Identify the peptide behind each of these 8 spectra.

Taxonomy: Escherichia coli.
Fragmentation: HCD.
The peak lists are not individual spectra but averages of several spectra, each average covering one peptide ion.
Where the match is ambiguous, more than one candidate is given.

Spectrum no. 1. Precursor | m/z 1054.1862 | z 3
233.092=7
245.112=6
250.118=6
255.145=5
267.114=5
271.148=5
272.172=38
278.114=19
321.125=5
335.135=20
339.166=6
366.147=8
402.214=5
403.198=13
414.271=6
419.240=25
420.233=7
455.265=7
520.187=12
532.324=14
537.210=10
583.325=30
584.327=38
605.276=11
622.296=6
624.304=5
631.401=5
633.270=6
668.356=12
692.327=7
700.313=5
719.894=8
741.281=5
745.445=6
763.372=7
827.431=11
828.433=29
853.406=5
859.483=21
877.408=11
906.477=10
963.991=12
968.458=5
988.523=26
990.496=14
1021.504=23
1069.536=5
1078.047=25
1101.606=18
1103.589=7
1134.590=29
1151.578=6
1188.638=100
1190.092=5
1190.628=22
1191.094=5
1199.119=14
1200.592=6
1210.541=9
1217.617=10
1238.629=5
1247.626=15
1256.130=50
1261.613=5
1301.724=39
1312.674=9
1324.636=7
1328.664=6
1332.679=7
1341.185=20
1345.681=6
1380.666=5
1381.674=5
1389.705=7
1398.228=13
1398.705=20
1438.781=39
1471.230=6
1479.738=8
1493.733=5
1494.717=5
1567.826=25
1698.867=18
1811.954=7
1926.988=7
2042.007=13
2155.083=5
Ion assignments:
250.12 int YN-28
255.15 y(2)-17
267.11 int EH
272.17 y(2)
278.11 int YN
335.14 int YNG
366.15 b(3)
402.21 y(3)-17
419.24 y(3)
520.19 b(5)-17
532.32 y(4)
537.21 b(5)
633.27 b(6)-17
719.89 y(12)^2
859.48 y(7)
906.48 y(15)^2
963.99 y(16)^2
988.52 y(8)
1021.50 y(17)^2
1069.54 y(18)-17^2
1078.05 y(18)^2
1101.61 y(9)
1134.59 y(19)^2
1188.64 y(10)
1199.12 y(20)^2
1247.63 y(21)-17^2
1256.13 y(21)^2
1301.72 y(11)
1312.67 y(22)^2
1332.68 y(23)-17^2
1341.19 y(23)^2
1389.71 y(24)-17^2
1438.78 y(12)
1471.23 y(25)-17^2
1479.74 y(25)^2
1493.73 b(26)^2
1567.83 y(13)
1698.87 y(14)
1811.95 y(15)
1926.99 y(16)
2042.01 y(17)
2155.08 y(18)
Ranked matches: {"AMYNGINELIDDLMEHISLENNVLFPR": "99%"}

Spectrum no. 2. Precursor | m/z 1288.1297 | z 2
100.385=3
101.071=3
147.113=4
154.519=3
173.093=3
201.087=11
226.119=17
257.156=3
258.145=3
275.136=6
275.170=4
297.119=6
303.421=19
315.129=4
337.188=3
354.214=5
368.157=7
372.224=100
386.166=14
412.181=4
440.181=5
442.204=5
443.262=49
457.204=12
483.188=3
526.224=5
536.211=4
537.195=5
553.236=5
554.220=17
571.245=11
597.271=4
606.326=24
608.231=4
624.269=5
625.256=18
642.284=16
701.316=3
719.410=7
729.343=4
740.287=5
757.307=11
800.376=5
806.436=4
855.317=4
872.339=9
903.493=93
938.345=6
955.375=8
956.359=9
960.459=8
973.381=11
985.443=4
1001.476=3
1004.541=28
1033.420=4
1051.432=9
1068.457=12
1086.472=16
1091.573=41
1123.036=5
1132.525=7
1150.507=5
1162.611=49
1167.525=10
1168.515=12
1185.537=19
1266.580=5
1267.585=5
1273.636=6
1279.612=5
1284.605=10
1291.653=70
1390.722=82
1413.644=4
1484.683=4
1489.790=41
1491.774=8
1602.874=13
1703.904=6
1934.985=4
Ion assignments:
101.07 Q immonium
147.11 y(1)
173.09 a(2)
201.09 b(2)
226.12 int PQ
257.16 y(2)-18
258.15 y(2)-17
275.17 y(2)
297.12 int EGQ-18
315.13 int EGQ
354.21 y(3)-18
368.16 b(4)-18
372.22 y(3)
386.17 b(4)
440.18 b(5)-17
443.26 y(4)
457.20 b(5)
553.24 b(6)-18
554.22 b(6)-17
571.25 b(6)
606.33 y(5)
624.27 b(7)-18
625.26 b(7)-17
642.28 b(7)
719.41 y(6)
740.29 b(8)-17
757.31 b(8)
806.44 y(7)
855.32 b(9)-17
872.34 b(9)
903.49 y(8)
955.38 b(10)-18
956.36 b(10)-17
973.38 b(10)
1004.54 y(9)
1068.46 b(11)-18
1086.47 b(11)
1091.57 y(10)
1162.61 y(11)
1167.53 b(12)-18
1168.52 b(12)-17
1185.54 b(12)
1267.59 b(13)-17
1273.64 y(12)-18
1279.61 precursor-17^2
1284.61 b(13)
1291.65 y(12)
1390.72 y(13)
1413.64 b(14)
1484.68 b(15)
1489.79 y(14)
1602.87 y(15)
Ranked matches: {"AEGQANADDTLVVEASTPSLYAPQK": "99%"}

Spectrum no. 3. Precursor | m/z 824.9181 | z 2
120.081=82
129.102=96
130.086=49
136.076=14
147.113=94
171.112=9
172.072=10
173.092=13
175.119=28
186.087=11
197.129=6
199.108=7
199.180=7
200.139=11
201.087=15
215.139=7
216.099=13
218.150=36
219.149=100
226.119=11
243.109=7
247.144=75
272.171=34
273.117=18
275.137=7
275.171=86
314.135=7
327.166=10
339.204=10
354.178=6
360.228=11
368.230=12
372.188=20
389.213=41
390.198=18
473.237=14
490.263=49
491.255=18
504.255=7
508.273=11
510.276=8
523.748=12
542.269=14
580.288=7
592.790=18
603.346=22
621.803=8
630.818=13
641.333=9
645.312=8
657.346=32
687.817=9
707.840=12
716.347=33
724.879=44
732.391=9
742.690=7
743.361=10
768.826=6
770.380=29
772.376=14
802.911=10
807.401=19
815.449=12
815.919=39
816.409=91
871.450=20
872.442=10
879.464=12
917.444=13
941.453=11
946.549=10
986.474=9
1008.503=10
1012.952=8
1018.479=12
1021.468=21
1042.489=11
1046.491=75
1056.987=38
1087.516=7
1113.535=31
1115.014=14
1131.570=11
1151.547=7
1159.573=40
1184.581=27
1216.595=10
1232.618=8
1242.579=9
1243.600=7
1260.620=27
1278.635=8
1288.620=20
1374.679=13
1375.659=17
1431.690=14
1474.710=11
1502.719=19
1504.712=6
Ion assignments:
120.08 F immonium
129.10 y(1)-18
130.09 y(1)-17
147.11 y(1)
172.07 int NG
173.09 a(2)
186.09 int GQ
197.13 int IT-18
200.14 y(2)-18
201.09 b(2)
215.14 int IT
216.10 int TN
218.15 y(2)
243.11 int NGA
273.12 int TNG
275.17 y(3)
372.19 y(4)-17
389.21 y(4)
390.20 int FEI
473.24 y(5)-17
490.26 y(5)
491.26 int FEIT
523.75 b(9)^2
542.27 b(5)
580.29 b(10)^2
603.35 y(6)
621.80 b(11)-18^2
630.82 b(11)^2
641.33 b(6)
707.84 b(13)-17^2
716.35 b(13)^2
724.88 y(13)^2
732.39 y(7)
743.36 b(14)-17^2
770.38 b(7)
815.92 precursor-18^2
816.41 precursor-17^2
879.46 y(8)
917.44 b(8)
1008.50 y(9)
1046.49 b(9)
1131.57 a(10)
1159.57 b(10)
1232.62 a(11)
1243.60 b(11)-17
1260.62 b(11)
1374.68 b(12)
1431.69 b(13)
1474.71 a(14)
1502.72 b(14)
Ranked matches: {"AEGQRVEFEITNGAK": "99%"}

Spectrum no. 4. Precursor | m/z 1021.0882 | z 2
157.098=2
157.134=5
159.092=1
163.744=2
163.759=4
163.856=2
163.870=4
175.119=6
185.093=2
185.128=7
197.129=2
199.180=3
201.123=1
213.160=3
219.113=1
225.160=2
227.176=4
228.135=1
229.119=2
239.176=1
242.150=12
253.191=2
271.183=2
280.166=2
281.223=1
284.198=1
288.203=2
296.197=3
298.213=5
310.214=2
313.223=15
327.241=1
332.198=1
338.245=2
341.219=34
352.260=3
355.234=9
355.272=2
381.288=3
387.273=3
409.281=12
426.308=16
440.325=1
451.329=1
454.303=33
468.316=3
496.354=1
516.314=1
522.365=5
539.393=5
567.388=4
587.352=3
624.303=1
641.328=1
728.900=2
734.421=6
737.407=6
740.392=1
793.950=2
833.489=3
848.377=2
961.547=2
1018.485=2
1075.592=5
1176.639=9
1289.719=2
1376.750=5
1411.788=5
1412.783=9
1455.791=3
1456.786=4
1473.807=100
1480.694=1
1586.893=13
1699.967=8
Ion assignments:
157.13 a(2)
175.12 y(1)
185.13 b(2)
242.15 b(3)
288.20 y(2)
313.22 a(4)
341.22 b(4)
387.27 y(3)
426.31 a(5)
454.30 b(5)
516.31 y(4)
539.39 a(6)
567.39 b(6)
587.35 y(5)
728.90 y(13)-18^2
734.42 y(6)
833.49 y(7)
961.55 y(8)
1456.79 y(13)-18
Ranked matches: {"AIGVLLPSLTN[Deamidated]QVFAEVLR": "99%"}

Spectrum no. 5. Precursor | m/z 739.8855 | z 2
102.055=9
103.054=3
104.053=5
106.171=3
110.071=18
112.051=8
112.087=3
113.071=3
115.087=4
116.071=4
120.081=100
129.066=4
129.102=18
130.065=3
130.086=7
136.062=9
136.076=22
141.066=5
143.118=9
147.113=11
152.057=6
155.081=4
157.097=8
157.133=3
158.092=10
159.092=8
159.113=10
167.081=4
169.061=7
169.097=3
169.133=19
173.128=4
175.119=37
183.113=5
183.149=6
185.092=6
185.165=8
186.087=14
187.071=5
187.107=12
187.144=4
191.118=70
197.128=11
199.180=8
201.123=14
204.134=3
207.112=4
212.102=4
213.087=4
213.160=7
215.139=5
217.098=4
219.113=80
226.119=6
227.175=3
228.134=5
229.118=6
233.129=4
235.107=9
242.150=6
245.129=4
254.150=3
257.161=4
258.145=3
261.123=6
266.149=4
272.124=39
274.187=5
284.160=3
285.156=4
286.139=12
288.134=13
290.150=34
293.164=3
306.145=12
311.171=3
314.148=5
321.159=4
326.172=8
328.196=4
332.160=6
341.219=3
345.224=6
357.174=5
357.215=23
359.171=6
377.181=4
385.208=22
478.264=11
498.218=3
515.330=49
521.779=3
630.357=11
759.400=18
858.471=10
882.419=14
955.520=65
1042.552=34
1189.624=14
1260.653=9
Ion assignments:
102.06 E immonium
112.09 R-17 immonium
120.08 F immonium
157.10 int SP-28
158.09 y(1)-17
167.08 int SP-18
169.13 int PV-28
175.12 y(1)
185.09 int SP
191.12 a(2)
197.13 int PV
201.12 int VE-28
207.11 int FS-28
217.10 int FS-18
219.11 b(2)
229.12 int VE
235.11 int FS
242.15 int GIA
257.16 y(2)-17
266.15 int SPV-18
274.19 y(2)
284.16 int SPV
286.14 int DGI
288.13 int AFS-18
290.15 b(3)
306.15 int AFS
314.15 int FSP-18
326.17 int PVE
328.20 y(3)-17
332.16 int FSP
341.22 int GIAV
345.22 y(3)
357.17 int DGIA
478.26 y(9)^2
498.22 int PVEDG
515.33 y(5)
521.78 y(10)^2
630.36 y(6)
759.40 y(7)
858.47 y(8)
955.52 y(9)
1042.55 y(10)
1189.62 y(11)
1260.65 y(12)
Ranked matches: {"AFAFSPVEDGIAVR": "99%"}

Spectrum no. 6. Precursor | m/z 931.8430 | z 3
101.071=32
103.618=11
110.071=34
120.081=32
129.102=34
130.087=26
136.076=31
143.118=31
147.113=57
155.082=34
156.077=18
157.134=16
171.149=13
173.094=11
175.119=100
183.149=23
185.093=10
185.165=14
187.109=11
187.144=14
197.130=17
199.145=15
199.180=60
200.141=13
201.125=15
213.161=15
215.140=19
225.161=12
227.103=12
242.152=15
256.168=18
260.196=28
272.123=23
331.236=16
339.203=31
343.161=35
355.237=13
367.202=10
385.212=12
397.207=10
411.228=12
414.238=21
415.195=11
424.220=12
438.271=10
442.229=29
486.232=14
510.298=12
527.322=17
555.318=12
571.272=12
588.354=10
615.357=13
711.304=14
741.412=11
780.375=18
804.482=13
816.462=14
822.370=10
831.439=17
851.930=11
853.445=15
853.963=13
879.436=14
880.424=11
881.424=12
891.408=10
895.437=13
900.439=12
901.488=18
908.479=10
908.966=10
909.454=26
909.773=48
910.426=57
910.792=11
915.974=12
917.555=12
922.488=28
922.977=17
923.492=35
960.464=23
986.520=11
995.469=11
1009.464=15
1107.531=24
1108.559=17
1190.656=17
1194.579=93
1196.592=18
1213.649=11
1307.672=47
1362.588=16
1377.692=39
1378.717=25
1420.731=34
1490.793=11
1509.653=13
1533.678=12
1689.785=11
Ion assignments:
101.07 Q immonium
110.07 H immonium
156.08 y(1)
256.17 b(3)
415.20 y(4)
486.23 y(5)
804.48 b(8)
917.56 b(9)
923.49 y(9)
986.52 y(19)-18^2
1190.66 y(12)
1377.69 b(13)
1378.72 b(13) isotope
1490.79 b(14)
Ranked matches: {"AAIINALHLTEDDILPGLPIQVATTGH": "90%"}

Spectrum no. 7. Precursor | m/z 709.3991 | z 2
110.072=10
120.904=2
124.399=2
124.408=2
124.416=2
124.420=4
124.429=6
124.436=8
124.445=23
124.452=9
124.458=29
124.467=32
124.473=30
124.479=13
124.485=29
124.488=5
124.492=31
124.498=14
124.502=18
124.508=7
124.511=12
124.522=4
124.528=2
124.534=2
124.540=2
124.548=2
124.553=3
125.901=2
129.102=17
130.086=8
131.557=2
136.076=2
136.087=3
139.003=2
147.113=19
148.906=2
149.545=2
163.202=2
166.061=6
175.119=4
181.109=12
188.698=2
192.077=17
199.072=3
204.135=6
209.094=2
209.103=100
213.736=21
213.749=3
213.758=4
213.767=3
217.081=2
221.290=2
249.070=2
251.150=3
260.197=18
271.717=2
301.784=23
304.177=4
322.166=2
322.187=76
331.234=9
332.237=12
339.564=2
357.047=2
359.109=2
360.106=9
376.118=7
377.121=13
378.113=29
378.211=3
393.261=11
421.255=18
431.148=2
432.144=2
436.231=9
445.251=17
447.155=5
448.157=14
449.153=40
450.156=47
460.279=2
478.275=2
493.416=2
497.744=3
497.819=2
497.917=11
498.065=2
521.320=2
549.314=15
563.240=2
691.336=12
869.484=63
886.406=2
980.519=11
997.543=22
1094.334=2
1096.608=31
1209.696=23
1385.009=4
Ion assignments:
110.07 H immonium
175.12 y(1)
181.11 a(2)
209.10 b(2)
304.18 b(3)-18
322.19 b(3)
393.26 a(4)
421.26 b(4)
445.25 y(4)
478.28 b(9)-18^2
521.32 a(5)
549.31 b(5)
869.48 y(8)
980.52 y(9)-17
997.54 y(9)
1096.61 y(10)
1209.70 y(11)
Ranked matches: {"AHLVQPVLDAQAR": "99%"}

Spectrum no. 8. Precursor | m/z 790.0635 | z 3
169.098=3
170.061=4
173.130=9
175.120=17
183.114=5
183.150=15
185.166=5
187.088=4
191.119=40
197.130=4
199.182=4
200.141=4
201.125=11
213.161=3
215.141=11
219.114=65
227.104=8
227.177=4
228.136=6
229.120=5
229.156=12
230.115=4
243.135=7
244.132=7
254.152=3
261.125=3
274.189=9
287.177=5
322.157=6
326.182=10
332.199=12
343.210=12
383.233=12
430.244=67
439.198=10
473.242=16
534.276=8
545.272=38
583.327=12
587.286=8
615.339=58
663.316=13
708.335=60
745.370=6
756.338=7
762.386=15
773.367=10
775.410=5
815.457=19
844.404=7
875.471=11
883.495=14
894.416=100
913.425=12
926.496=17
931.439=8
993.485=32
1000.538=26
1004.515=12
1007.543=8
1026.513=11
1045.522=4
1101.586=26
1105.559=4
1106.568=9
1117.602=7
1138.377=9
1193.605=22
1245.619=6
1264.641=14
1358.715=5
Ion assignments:
169.10 int PA
173.13 int SL-28
175.12 y(1)
183.11 int SL-18
185.17 int LV-28
191.12 a(2)
201.13 int SL
213.16 int LV
219.11 b(2)
326.18 y(3)-17
332.20 b(3)
343.21 y(3)
430.24 y(4)
439.20 y(7)-17^2
473.24 int PLFD
545.27 y(5)
587.29 int PLFDN
708.34 y(6)
773.37 int PLFDNW
894.42 y(7)
993.49 y(8)
1106.57 y(9)
1193.61 y(10)
1264.64 y(11)
Ranked matches: {"AFLPLFDNWASLVWYDSPAR": "99%"}